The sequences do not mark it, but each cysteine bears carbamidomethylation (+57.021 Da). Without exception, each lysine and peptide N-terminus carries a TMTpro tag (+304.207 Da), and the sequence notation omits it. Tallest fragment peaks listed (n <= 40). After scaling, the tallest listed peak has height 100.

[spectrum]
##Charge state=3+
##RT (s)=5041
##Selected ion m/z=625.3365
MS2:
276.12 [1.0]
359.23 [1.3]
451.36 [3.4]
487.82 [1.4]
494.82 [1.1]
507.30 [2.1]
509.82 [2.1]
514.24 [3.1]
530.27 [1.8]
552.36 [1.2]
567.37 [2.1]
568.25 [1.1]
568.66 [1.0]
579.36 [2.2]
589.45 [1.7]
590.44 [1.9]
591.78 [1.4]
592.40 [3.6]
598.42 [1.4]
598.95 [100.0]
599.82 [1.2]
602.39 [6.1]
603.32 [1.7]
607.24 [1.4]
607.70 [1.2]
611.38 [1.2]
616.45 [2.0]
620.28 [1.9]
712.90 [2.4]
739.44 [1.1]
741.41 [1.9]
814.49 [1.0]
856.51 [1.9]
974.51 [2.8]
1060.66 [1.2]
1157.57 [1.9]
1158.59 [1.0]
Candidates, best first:
1) DSLPPGFDLPLQDR (prob. 90%)
Mods: only the fixed ones
Monoisotopic mass: 1872.9906 Da
Cleavages seen: 4 of 13
Annotation: b3-H2O at 602.39 | a3 at 592.40 | y4-NH3 at 514.24 | y10++ at 579.36 | b2 at 507.30 | b8++ at 567.37 | b7++ at 509.82 | y10 at 1157.57 | b3-H2O iso1 at 603.32 | y10 iso1 at 1158.59

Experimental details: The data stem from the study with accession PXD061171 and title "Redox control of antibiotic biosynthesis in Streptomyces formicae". organism=Streptomyces formicae. Sample conditions: material: whole-cell biomass; medium: SFM agar; time: 5 days growth. Enzymatic digestion was performed using trypsin. How were the spectra acquired? On Orbitrap Eclipse, using CID. MS2 resolution: low (0.5 m/z tolerance).